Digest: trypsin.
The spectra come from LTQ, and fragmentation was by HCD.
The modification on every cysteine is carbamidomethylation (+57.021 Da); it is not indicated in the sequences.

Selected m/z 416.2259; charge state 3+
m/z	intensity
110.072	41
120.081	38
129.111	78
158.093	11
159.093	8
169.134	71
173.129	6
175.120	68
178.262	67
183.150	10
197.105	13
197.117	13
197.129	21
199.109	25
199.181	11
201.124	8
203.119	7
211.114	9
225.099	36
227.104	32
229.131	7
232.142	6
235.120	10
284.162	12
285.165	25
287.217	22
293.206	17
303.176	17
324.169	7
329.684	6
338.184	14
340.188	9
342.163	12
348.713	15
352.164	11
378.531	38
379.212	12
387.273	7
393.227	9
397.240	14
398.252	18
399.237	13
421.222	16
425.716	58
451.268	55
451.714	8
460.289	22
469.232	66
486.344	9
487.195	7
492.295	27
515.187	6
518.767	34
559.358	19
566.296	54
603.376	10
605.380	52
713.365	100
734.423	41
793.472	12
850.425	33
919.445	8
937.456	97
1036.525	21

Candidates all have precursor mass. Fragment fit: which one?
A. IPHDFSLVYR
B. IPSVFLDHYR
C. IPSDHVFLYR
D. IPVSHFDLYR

Candidate D: IPVSHFDLYR.

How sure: 99%
Fragment assignments:
y1: 175.120
y2: 338.184
y3: 451.268
y4: 566.296
y5: 713.365
y6: 850.425
y6 2+: 425.716
y7: 937.456
y7 2+: 469.232
y8: 1036.525
y8 2+: 518.767
y9 3+: 378.531
y1-NH3: 158.093
y7-H2O: 919.445
a2: 183.150
internal PV-CO: 169.134
internal SH-CO: 197.105
internal PV: 197.129
internal SH: 225.099
internal PVS: 284.162
internal VSH: 324.169
internal PVSH: 421.222
internal SHFD: 487.195
immonium H: 110.072
immonium F: 120.081